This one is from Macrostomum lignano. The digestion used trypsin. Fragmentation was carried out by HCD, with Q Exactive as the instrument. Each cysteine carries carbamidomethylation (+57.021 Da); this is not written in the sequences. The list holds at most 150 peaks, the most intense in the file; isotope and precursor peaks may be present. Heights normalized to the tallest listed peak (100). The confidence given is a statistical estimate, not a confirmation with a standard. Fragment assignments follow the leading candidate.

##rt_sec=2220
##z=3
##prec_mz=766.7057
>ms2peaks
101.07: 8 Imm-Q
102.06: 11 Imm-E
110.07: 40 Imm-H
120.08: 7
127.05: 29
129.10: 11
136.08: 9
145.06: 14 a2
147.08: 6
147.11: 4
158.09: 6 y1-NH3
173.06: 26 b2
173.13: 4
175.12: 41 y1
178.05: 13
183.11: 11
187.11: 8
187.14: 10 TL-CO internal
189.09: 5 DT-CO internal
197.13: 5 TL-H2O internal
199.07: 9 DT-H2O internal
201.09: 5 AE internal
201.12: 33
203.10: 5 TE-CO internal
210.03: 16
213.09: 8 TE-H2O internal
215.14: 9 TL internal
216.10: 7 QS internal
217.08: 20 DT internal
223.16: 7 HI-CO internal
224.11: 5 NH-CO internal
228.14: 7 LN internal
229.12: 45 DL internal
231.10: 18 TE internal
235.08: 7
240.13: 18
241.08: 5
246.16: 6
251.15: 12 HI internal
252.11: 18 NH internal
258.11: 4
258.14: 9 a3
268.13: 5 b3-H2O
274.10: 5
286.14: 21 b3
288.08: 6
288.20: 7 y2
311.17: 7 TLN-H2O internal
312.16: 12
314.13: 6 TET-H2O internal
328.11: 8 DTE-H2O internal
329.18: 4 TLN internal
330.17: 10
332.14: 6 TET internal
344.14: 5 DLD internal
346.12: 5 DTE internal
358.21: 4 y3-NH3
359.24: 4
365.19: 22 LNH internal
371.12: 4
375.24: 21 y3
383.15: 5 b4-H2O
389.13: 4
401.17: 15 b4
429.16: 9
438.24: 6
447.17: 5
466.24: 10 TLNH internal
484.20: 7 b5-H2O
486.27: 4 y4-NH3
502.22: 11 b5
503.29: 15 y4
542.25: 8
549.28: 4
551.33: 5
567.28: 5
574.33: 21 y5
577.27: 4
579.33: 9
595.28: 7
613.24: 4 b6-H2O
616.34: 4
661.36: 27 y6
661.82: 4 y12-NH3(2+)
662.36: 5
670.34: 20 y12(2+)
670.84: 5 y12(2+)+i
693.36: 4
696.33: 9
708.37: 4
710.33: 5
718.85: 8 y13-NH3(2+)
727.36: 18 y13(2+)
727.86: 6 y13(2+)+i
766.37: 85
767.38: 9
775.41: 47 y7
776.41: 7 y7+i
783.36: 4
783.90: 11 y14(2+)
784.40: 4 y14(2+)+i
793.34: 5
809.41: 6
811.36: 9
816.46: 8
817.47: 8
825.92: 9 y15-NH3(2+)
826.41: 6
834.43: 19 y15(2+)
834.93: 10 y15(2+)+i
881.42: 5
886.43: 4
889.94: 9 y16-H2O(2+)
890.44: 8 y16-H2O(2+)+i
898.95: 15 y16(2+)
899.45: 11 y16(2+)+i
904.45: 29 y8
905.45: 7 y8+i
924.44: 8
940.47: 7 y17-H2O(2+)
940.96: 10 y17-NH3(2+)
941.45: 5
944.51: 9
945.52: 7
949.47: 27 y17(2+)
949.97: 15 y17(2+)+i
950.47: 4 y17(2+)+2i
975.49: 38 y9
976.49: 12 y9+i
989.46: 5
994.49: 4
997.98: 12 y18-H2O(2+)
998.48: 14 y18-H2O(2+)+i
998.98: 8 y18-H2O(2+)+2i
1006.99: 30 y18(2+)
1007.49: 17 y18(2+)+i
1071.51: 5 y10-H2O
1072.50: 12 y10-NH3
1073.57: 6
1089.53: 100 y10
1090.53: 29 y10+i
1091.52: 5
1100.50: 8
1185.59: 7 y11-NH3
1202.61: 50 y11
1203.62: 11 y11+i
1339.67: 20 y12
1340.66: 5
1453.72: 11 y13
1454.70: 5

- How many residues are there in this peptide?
  21 residues long.

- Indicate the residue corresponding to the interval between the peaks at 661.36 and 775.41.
  Here the gap is 114.05, a match for asparagine (N) with its residue mass of 114.04.

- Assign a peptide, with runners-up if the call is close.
  GDLDTETLNHINAENSAQSLR
Estimated probability: 0.99
Probable second peptide in the scan: LSEEQQSLQELAR (2+), giving 201.12 b2, 246.16 y2, 330.17 b3, 359.24 y3, 616.34 y5, 816.46 y7, 944.51 y8